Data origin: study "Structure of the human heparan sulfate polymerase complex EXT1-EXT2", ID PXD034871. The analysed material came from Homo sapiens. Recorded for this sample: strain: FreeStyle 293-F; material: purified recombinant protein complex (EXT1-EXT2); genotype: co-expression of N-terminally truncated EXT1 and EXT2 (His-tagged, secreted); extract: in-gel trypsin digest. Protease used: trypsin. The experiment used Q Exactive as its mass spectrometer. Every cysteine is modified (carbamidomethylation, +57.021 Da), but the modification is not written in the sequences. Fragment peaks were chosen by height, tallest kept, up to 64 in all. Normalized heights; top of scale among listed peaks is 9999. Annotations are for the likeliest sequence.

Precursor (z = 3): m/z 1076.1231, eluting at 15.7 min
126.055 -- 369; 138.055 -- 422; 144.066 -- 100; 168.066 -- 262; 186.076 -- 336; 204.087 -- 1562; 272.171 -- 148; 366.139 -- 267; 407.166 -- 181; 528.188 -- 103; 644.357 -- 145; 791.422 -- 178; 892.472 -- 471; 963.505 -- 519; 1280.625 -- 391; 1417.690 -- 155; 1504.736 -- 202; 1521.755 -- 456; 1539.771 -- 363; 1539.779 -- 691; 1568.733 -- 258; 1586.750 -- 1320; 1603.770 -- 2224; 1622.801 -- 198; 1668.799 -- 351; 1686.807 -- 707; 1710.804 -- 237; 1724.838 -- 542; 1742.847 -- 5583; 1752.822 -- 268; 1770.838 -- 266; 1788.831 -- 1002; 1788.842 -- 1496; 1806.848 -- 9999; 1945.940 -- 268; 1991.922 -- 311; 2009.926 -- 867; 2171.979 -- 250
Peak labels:
mz,ion
272.171,y2 +PR
644.357,y5 +CLV
791.422,y6 +F
892.472,y7 +T
963.505,y8 +A
138.055,oxonium HexNAc fragment
144.066,oxonium HexNAc fragment
168.066,oxonium HexNAc-2H2O
186.076,oxonium HexNAc-H2O
204.087,oxonium HexNAc
366.139,oxonium HexHexNAc
528.188,oxonium Hex2HexNAc
1603.770,Y0
1806.848,Y1
2009.926,Y2
2171.979,Y3
Match: EM[+15.9949]LHN[+1622.5816]ATFCLVPR 90%
Modified residues: oxidation on M2 and an N-glycan of composition HexNAc4Hex5 on N5 | Calculated monoisotopic mass: 3225.3463 Da | Error: +0.4 ppm | Matched intensity: 53% | Cleavages seen: 5 of 12 | Source protein: Exostosin-1 (EXT1, Q16394) | Residues: 326-338 | Observed mass: 3225.347 Da | Residues the ladder does not order: E1-N5, C9-V11, P12-R13